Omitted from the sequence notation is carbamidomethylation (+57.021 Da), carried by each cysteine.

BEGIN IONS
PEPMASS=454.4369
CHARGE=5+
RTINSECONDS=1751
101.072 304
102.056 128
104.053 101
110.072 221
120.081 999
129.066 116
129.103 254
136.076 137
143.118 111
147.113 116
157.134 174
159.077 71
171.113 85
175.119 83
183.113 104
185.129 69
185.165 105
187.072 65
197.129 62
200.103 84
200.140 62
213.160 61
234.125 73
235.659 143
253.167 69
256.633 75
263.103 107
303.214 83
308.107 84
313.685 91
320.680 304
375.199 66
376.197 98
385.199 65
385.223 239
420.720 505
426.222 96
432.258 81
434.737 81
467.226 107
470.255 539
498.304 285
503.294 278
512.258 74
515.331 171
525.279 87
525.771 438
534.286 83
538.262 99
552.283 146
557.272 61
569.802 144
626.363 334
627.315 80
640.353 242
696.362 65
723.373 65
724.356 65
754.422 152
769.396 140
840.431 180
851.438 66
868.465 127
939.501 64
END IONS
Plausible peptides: {"LRDLQQNFDAQVAEHAERK": "firm, 99%"}
Mods: none | Formula: C96H154N32O32 | Error: +3.3 ppm | Explained intensity: 77% | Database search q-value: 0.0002 | From protein: Major antigen-like (LOC116302485, A0A6P8ILG1) | Residues: 2276-2294 | Precursor neutral mass: 2267.148 Da
Fragment ions: immonium Q (101.072) | immonium E (102.056) | immonium H (110.072) | immonium F (120.081) | y1-H2O+ (129.103) | VA-CO internal (143.118) | y1+ (147.113) | DA-CO internal (159.077) | VA internal (171.113) | DA internal (187.072) | AQ internal (200.103) | b2-NH3+ (253.167) | FD internal (263.103) | y2+ (303.214) | b5++ (313.685) | y5++ (320.680) | y6-H2O++ (376.197) | y6++ (385.199) | b3+ (385.223) | y7++ (420.720) | b7-NH3++ (426.222) | y3+ (432.258) | b7++ (434.737) | y8++ (470.255) | b4+ (498.304) | y4+ (503.294) | y9-H2O++ (525.279) | y9-NH3++ (525.771) | y9++ (534.286) | b9-NH3++ (557.272) | y10++ (569.802) | b5+ (626.363) | y11++ (627.315) | y5+ (640.353) | b6+ (754.422) | y6+ (769.396) | y7+ (840.431) | b7-NH3+ (851.438) | b7+ (868.465) | y8+ (939.501)

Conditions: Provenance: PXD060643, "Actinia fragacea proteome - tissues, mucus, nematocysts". Sample species: Actinia fragacea. Sample details: extract: SDT buffer protein extract, trypsin digest. Cleaved with trypsin. For these measurements the instrument was Q Exactive HF and fragmentation was done by HCD.